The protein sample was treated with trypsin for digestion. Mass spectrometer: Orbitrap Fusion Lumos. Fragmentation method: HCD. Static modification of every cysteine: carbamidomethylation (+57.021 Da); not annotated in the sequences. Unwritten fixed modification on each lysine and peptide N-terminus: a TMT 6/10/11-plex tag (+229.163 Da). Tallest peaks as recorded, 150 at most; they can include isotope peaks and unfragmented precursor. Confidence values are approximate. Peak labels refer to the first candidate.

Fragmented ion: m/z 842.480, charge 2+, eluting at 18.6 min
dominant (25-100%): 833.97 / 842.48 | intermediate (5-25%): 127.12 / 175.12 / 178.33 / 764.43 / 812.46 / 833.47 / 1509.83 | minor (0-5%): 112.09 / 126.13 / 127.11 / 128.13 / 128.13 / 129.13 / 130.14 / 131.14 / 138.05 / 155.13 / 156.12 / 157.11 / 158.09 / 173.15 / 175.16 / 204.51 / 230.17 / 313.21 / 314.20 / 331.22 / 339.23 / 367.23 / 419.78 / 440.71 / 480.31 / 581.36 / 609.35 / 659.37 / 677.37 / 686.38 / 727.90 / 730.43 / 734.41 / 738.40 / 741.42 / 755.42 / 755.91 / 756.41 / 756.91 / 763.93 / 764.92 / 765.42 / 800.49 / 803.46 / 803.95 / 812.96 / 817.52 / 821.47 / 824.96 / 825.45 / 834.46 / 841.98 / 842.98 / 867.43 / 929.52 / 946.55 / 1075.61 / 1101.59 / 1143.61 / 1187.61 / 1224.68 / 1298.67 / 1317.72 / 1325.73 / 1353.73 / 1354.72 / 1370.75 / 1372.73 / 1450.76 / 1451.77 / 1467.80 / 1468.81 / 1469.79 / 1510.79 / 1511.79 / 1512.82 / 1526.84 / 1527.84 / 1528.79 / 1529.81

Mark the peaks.
112.09: immonium R-17 | 126.13: tag reporter | 127.12: tag reporter | 128.13: tag reporter | 128.13: tag reporter | 129.13: tag reporter | 130.14: tag reporter | 131.14: tag reporter | 157.11: y1-18 | 158.09: y1-17 | 175.12: y1 | 230.17: tag ion | 313.21: y2-18 | 314.20: y2-17 | 331.22: y2 | 339.23: a1 | 367.23: b1 | 480.31: b2 | 581.36: a3 | 609.35: b3 | 659.37: y8^2+ | 677.37: b7^2+ | 738.40: b4 | 755.42: b8^2+ | 800.49: y4-17 | 817.52: y4 | 833.47: parent-18^2+ | 833.97: parent-17^2+ | 834.46: parent-17^2+ 13C | 842.48: parent^2+ | 842.98: parent^2+ 13C | 867.43: b5 | 929.52: y5-17 | 946.55: y5 | 1075.61: y6 | 1187.61: y7-17 | 1224.68: b6 | 1317.72: y8 | 1353.73: b7 | 1509.83: b8

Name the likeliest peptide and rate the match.
1. HLEEEKERR (prob. 99%)

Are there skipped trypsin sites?
Missed sites: 2, after K6 and R8.